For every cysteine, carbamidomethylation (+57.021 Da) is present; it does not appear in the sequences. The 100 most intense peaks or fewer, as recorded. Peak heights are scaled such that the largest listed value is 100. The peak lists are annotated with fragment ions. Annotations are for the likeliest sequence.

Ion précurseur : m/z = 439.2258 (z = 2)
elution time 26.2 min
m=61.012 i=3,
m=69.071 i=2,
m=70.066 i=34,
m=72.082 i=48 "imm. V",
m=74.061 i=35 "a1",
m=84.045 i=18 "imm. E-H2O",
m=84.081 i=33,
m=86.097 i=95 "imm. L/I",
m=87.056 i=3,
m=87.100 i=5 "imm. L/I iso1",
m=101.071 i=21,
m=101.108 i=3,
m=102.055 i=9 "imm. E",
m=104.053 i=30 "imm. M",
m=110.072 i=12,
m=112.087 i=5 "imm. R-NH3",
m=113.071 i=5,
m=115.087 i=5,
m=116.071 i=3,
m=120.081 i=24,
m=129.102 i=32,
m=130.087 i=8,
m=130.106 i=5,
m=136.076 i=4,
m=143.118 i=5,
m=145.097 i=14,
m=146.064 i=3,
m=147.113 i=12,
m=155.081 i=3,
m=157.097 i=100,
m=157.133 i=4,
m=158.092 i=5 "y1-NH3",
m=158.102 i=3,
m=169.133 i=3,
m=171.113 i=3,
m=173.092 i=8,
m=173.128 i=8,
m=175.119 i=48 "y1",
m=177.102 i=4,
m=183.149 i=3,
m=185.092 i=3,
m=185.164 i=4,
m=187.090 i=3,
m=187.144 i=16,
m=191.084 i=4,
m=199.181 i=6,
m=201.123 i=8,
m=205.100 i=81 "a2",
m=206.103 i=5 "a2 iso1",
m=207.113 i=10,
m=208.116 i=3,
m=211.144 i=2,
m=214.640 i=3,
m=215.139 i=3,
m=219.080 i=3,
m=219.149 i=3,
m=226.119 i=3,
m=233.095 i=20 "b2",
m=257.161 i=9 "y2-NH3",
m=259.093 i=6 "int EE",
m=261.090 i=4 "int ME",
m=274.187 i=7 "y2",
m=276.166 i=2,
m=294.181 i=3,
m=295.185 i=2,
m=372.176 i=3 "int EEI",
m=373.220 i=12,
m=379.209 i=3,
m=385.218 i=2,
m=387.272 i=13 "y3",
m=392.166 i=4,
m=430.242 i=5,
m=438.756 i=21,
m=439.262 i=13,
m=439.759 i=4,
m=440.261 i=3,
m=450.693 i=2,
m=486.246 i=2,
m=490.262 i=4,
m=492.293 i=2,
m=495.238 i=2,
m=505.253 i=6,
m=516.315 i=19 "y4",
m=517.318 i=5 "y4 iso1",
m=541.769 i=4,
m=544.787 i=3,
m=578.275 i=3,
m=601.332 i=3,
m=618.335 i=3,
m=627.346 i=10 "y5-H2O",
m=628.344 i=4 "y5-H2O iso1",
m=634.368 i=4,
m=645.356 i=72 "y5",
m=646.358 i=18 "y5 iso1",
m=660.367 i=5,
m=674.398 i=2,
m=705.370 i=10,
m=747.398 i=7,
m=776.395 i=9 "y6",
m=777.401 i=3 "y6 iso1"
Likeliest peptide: TMEEIVR (prob. 0.99)
Elemental formula: C36H64N10O13S | Theoretical neutral mass: 876.4375 Da | Intensity explained: 50% | Bonds covered: 6 of 6 | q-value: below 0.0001 | Species: Myxococcus xanthus | Observed mass: 876.437 Da

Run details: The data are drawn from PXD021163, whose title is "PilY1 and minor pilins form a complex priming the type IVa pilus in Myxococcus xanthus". Taxon: Myxococcus xanthus DK 1622. Proteins were digested with trypsin. Acquisition was done on Q Exactive.